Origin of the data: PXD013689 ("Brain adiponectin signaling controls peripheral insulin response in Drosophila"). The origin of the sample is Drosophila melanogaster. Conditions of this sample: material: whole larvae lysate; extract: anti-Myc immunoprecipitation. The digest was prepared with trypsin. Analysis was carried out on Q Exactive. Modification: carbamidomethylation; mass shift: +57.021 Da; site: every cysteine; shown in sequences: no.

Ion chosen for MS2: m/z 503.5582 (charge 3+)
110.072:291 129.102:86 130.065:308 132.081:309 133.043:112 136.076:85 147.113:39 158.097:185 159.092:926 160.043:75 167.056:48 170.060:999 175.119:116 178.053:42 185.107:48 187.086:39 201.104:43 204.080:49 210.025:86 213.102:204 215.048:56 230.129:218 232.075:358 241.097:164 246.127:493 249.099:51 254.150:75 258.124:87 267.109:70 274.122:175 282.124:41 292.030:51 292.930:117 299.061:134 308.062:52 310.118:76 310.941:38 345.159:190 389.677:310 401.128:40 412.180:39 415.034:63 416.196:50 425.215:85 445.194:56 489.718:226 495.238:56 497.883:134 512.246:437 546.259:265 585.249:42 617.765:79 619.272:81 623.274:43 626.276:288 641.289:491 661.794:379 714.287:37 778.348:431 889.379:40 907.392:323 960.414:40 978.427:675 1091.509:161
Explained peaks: 110.072 [immonium H], 133.043 [immonium C(cam)], 136.076 [immonium Y], 159.092 [immonium W], 175.119 [y1], 204.080 [internal AC-28], 230.129 [a2], 232.075 [internal AC], 246.127 [internal CI-28], 249.099 [internal EH-18], 258.124 [b2], 267.109 [internal EH], 274.122 [internal CI], 345.159 [internal ACI], 389.677 [y6^2], 416.196 [internal ACIA], 425.215 [y3], 445.194 [y7-18^2], 489.718 [y8^2], 497.883 [precursor-17^3], 512.246 [y4], 546.259 [y9^2], 617.765 [y10-17^2], 623.274 [y5-18], 626.276 [y10^2], 641.289 [y5], 661.794 [y11^2], 778.348 [y6], 889.379 [y7-18], 907.392 [y7], 960.414 [y8-18], 978.427 [y8], 1091.509 [y9]
Suggested sequence: WACIAEHESSYR - 99%
Formula: C65H93N19O21S
Monoisotopic mass: 1507.6514 Da
Residues the ladder does not order: S10-Y11